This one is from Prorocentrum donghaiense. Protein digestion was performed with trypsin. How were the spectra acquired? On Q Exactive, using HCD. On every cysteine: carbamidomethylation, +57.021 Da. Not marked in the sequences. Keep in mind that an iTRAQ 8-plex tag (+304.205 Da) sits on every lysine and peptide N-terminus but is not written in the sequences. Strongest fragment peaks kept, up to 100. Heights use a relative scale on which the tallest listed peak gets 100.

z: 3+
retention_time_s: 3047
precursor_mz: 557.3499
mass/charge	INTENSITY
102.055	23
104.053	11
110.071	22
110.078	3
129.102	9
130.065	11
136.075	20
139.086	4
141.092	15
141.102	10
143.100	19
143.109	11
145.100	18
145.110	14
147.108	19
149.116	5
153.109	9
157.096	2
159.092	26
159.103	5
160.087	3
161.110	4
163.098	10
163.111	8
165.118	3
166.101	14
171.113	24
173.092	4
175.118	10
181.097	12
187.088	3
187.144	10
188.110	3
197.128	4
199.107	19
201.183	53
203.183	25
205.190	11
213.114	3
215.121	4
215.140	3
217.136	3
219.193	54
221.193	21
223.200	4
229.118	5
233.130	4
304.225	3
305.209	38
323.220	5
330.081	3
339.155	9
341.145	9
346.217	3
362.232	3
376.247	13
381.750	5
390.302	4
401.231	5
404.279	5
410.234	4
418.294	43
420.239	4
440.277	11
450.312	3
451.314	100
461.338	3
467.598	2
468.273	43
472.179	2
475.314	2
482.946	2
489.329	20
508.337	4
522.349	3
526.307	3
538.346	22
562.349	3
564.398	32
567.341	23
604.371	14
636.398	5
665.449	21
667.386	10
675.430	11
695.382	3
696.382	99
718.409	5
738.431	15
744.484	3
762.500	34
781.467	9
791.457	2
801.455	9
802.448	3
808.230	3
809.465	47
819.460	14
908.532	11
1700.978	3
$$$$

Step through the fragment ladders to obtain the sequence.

For the precursor at m/z 557.3499 in charge state 3+, the neutral mass is 1669.028 Da.

y ladder, read from the C-terminal end, beginning with water plus a proton (19.018):
y1 451.314: +432.296 = K(+304.21)
y2 564.398: +113.084 = L/I
y3 665.449: +101.051 = T
y4 762.500: +97.051 = P
Last y ion to whole peptide (MH+): 907.54 = a gap of unknown composition

b series, N-terminal end first, starting from the mass of a proton (1.007):
b1 468.273: +467.266 = Y with the terminal +304.21
b2 567.341: +99.068 = V
b3 696.382: +129.041 = E
b4 809.465: +113.083 = L/I
b5 908.532: +99.067 = V

YVELVPTIK matches; calculated mass 1669.028 Da. These steps cannot tell L from I.

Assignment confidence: 99%
Peak labels: 102.055 = imm E, 136.075 = imm Y, 305.209 = intact tag, 381.750 = y4++, 440.277 = a1+, 451.314 = y1+, 468.273 = b1+, 564.398 = y2+, 567.341 = b2+, 665.449 = y3+, 696.382 = b3+, 744.484 = y4-H2O+, 762.500 = y4+, 781.467 = a4+, 791.457 = b4-H2O+, 809.465 = b4+, 908.532 = b5+